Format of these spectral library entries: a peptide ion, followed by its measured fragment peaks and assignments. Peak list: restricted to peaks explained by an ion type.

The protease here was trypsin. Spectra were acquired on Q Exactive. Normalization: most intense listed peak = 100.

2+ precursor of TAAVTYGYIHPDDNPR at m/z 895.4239
136.076 8 imm(Y)
143.118 5 int AV-CO
145.097 13 a2
171.113 3 int AV
173.092 53 b2
173.129 3 int VT-CO
175.119 21 y1
201.124 11 int VT
230.077 14 int DN
237.123 4 int TY-CO
242.150 3 int AAV
244.129 94 b3
255.145 5 y2-NH3
265.118 3 int TY
272.172 20 y2
315.202 16 a4
322.138 3 int TYG
343.198 14 b4
369.188 5 y3-NH3
386.214 62 y3
426.236 9 b5-H2O
444.244 12 b5
501.240 37 y4
592.278 9 y10^2
607.304 4 b6
616.271 9 y5
646.314 3 b7-H2O
713.321 100 y6
773.871 3 y13^2
774.372 5 y13^2 13C
827.396 4 b8
850.380 71 y7
963.463 30 y8
1077.541 9 b10
1126.526 15 y9
1183.544 56 y10
1346.612 35 y11
1404.648 4 b13
1447.665 55 y12
Assignment confidence: probable, 90%

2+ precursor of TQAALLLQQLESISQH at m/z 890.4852
156.077 71 y1
185.128 12 int AL
199.181 12 int LL-CO
200.103 8 int QA
201.123 10 int SI
212.103 11 b2-H2O
215.139 12 int LE-CO
216.098 9 int SQ
227.175 14 int LL
230.113 100 b2
242.150 15 int LQ
243.133 16 int LE
256.165 34 int AAL
257.124 10 int QQ
266.122 10 y2-H2O
267.109 16 y2-NH3
271.141 14 int QAA
283.143 24 b3-H2O
284.133 10 y2
298.212 11 int ALL
301.150 99 b3
344.193 10 a4
354.177 21 b4-H2O
355.163 12 b4-NH3
355.233 7 int LLQ
369.252 21 int AALL
370.211 14 int LQQ
371.165 73 y3
372.188 63 b4
384.224 10 int QAAL
457.280 16 a5
467.261 34 b5-H2O
468.247 19 b5-NH3
483.292 9 int LLQQ
484.250 19 y4
485.271 45 b5
570.361 7 a6
571.282 52 y5
580.343 30 b6-H2O
598.356 38 b6
693.429 10 b7-H2O
700.324 33 y6
711.441 10 b7
813.409 32 y7
923.461 7 y8-H2O
924.446 24 y8-NH3
941.469 18 y8
1051.519 14 y9-H2O
1052.498 42 y9-NH3
1069.530 22 y9
1182.611 57 y10
1295.695 40 y11
1408.774 18 y12
1550.857 12 y14
1551.865 13 y14 13C
Assignment confidence: confident, 99%

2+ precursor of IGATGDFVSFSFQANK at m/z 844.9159
120.081 68 imm(F)
129.102 50 y1-H2O
130.086 20 y1-NH3
143.118 23 a2
147.113 32 y1
171.113 77 b2
212.103 7 int GAT-H2O
230.114 18 int GAT
242.150 44 b3
261.155 30 y2
274.102 32 int TGD
287.136 7 int GATG
315.168 10 y3-NH3
325.187 16 b4-H2O
332.193 33 y3
343.198 11 b4
421.170 14 int TGDF
460.251 21 y4
497.234 13 b6-H2O
607.322 21 y5
694.349 38 y6
841.413 23 y7
928.449 100 y8
1027.525 44 y9
1174.596 21 y10
1175.593 23 y10 13C
1346.635 21 y12
1347.637 27 y12 13C
Assignment confidence: confident, 99%

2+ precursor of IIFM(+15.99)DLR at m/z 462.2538
86.097 100 imm(L/I)
120.081 34 imm(F)
175.119 7 y1
199.181 21 a2
227.175 5 b2
233.165 14 int IF-CO
261.160 4 int IF
288.203 14 y2
403.231 1 y3
550.267 2 y4
633.336 6 y5-CH4SO
Assignment confidence: confident, 98%